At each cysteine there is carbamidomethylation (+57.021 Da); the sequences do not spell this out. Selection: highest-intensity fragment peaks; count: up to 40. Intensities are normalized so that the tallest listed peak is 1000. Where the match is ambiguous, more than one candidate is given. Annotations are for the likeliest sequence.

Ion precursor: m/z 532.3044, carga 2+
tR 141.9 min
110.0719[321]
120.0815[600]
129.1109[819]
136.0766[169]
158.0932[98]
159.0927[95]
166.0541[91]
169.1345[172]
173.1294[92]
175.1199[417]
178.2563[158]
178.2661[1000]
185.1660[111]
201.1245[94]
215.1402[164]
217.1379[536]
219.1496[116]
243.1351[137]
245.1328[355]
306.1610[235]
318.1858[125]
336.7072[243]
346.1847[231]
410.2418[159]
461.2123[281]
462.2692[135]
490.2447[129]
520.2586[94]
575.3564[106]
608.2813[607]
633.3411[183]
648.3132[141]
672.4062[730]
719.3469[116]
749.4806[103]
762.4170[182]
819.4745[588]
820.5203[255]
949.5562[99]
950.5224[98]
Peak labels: 175.12 -> y1 +R | 462.27 -> y4 +LSS | 575.36 -> y5 +I | 672.41 -> y6 +P | 336.71 -> y6(2+) | 819.47 -> y7 +F | 410.24 -> y7(2+) | 950.52 -> y8 +M | 245.13 -> b2 +IM | 158.09 -> y1-NH3 | 217.14 -> a2 | 120.08 -> imm. F
ID: IMFPILSSR, confident
Modifications: none
Mass error: +4.4 ppm
Matched intensity: 39%
Backbone bonds with an ion: 6 of 8
Protein match: DNA primase (dnaG, Q2K615)
Protein positions: 205-213
Measured neutral mass: 1062.594 Da
Residues whose order the peaks leave open: L6-S8

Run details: The specimen is from Rhizobium etli CFN 42. Cells lysed in urea/CHAPS, reduced, alkylated with IAA, ethanol-precipitated, lysines chemically acetylated, trypsin-digested, SDC removed; nano-LC-MS/MS on Orbitrap, MaxQuant label-free identification. Sample details: strain: CFN42; material: bacteroids from root nodules; setting: symbiosis with Phaseolus vulgaris; time: 18 days post-inoculation. Digestion of the proteins employed trypsin. Note that the data were acquired on LTQ with HCD fragmentation.